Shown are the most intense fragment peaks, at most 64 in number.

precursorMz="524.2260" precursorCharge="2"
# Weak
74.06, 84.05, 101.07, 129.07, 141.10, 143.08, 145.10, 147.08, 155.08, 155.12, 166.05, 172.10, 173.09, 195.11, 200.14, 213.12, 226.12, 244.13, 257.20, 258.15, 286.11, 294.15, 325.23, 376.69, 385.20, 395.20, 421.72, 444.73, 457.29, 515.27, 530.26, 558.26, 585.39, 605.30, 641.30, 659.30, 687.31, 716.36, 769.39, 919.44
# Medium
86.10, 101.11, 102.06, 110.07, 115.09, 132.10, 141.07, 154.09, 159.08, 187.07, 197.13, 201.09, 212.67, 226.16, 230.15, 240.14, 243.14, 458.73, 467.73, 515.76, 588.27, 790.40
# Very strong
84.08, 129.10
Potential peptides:
#1 GESSEYTKM[Oxidation] (0.90)
Mods: oxidation on M9
Precursor error: +14.1 ppm
Matched intensity: 31%
Bonds covered: 6 of 8
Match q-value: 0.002
Protein: Chromatin remodeling regulator CECR2 (CECR2, Q9BXF3)
Neutral mass: 1046.437 Da
Residues whose order the peaks leave open: G1-E2
Interpreted peaks:
* 166.05 = y1
* 294.15 = y2
* 395.20 = y3
* 558.26 = y4
* 687.31 = y5
* 187.07 = b2
* 230.15 = y2-64
* 159.08 = a2
* 74.06 = imm T
* 84.05 = imm E-18
* 84.08 = imm K-17
* 101.11 = imm K
* 102.06 = imm E

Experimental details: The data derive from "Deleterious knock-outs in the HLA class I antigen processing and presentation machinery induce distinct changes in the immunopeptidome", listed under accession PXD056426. Origin (species): Homo sapiens. The sample: strain: HAP1; material: cultured cells; extract: HLA class I immunopeptides (W6/32 immunoprecipitation). The experiment did not involve protease digestion of the sample. These are HCD spectra acquired on Q Exactive HF.